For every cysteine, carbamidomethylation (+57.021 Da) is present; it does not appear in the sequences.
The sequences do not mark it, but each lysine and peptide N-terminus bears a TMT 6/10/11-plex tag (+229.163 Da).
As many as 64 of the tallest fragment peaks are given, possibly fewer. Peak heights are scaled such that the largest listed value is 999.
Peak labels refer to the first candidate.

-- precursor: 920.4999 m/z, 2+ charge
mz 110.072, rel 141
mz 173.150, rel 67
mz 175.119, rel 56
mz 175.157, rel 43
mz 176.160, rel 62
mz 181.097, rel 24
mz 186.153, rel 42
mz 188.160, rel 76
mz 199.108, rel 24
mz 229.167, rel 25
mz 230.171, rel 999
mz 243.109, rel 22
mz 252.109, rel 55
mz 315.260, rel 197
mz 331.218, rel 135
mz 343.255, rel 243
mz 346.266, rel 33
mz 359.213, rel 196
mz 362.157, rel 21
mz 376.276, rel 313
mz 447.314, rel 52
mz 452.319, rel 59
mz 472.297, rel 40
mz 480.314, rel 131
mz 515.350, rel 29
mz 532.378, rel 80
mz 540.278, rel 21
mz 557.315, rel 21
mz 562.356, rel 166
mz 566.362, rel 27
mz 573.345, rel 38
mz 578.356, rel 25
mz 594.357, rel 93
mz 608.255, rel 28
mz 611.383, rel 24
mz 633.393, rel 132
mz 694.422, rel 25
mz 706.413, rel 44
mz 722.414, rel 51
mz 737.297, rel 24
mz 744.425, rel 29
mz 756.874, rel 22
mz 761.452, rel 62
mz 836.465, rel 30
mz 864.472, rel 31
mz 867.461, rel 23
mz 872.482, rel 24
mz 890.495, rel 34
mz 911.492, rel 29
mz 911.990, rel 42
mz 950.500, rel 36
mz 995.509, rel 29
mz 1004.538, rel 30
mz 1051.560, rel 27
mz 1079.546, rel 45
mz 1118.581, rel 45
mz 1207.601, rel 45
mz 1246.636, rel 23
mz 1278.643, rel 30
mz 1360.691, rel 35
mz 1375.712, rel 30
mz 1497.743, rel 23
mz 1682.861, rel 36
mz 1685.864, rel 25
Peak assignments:
376.276 → y1+
562.356 → y2+
633.393 → y3+
761.452 → y4+
890.495 → y5+
1004.538 → y6+
1118.581 → y7+
1246.636 → y8+
1360.691 → y9+
1497.743 → y10+
343.255 → b1+
480.314 → b2+
594.357 → b3+
722.414 → b4+
836.465 → b5+
950.500 → b6+
1079.546 → b7+
540.278 → b7++
1207.601 → b8+
1278.643 → b9+
744.425 → y4-NH3+
872.482 → y5-H2O+
315.260 → a1+
452.319 → a2+
566.362 → a3+
694.422 → a4+
911.492 → precursor-H2O++
911.990 → precursor-NH3++
243.109 → internal NQ
252.109 → internal HN
110.072 → imm(H)
230.171 → cleaved tag
Possible identities:
* IHNQNNEQAWK (0.99)
Formula: C75[13C]8H128N22[15N]2O23
Matched intensity: 69%
Backbone bonds with an ion: 10 of 10
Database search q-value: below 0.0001
Source protein: Holocytochrome c-type synthase (Hccs, P53702)

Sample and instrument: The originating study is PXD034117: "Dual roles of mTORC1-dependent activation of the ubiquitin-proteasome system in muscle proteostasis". The origin of the sample is Mus musculus. Sample conditions: material: skeletal muscle. Protease for the digest: trypsin. Instrument: Q Exactive HF.